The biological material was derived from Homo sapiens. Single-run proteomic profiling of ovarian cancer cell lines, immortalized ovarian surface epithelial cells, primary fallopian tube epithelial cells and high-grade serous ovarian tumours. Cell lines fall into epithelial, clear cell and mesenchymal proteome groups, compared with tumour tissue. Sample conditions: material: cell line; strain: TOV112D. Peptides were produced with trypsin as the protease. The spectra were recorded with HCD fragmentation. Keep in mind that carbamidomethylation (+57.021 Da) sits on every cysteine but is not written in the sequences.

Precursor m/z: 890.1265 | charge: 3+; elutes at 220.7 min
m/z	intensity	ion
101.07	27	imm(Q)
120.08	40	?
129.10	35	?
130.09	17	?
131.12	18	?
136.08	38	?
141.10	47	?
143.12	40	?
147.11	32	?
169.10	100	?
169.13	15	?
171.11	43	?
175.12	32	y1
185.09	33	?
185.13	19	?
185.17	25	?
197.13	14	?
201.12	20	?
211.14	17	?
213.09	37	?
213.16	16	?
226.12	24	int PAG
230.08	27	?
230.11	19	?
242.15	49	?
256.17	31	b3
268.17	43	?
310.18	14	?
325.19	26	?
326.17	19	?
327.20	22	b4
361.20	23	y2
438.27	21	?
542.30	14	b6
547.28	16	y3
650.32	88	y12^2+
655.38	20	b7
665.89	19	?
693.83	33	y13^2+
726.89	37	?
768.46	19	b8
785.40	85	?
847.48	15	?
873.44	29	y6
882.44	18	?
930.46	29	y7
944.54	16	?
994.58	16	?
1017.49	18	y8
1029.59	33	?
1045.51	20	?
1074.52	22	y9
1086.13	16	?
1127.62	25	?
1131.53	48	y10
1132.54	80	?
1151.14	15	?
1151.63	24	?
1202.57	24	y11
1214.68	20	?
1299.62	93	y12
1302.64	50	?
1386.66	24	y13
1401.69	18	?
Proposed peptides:
* AALASQLLDQSALSPAGGSGPQTWWR | almost certain
Mods: none
Backbone bonds with an ion: 16 of 25
Protein match: A disintegrin and metalloproteinase with thrombospondin motifs 5 (ADAMTS5, Q9UNA0)
Taxon: Homo sapiens
Stretches of unproven order: A1-L3, S5-Q6, D9-L13, P21-T23